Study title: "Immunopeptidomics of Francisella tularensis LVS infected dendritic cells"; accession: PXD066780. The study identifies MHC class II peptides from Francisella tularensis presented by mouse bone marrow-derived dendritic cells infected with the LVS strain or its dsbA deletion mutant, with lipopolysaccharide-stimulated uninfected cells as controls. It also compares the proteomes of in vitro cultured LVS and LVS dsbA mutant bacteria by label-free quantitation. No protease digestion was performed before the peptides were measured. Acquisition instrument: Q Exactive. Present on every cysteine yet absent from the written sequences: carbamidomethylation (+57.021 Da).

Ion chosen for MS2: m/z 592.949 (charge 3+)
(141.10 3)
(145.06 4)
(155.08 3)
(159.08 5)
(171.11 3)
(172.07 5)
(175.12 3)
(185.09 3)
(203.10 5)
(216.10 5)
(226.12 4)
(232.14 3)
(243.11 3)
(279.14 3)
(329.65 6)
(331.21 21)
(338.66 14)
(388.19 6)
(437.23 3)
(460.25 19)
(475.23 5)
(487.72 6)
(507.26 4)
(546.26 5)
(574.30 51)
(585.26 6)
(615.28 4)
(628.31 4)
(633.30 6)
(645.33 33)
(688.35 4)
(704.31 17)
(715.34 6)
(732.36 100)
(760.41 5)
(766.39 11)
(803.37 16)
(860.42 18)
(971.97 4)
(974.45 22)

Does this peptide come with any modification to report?
Yes. Modification(s): oxidation on M4.

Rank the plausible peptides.
1. DGDM[+15.9949]RLVNGASANEGRV, near certain

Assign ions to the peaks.
a(2) (145.06), AS internal (159.08), NG internal (172.07), GAS internal (216.10), NGA internal (243.11), y(5)-NH3(2+) (279.14), y(3) (331.21), y(4) (460.25), b(9)(2+) (487.72), y(5) (574.30), y(6)-NH3 (628.31), y(6) (645.33), b(6) (704.31), y(7)-NH3 (715.34), y(7) (732.36), b(7) (803.37), y(9) (860.42)

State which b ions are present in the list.
b6, b7 and b9.

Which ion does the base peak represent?
The signal at m/z 732.36 is annotated y(7): the last 7 residues (SANEGRV), charge 1+.

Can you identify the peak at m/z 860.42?
The peak at m/z 860.42 belongs to y(9), i.e. the last 9 residues (GASANEGRV), charge 1+.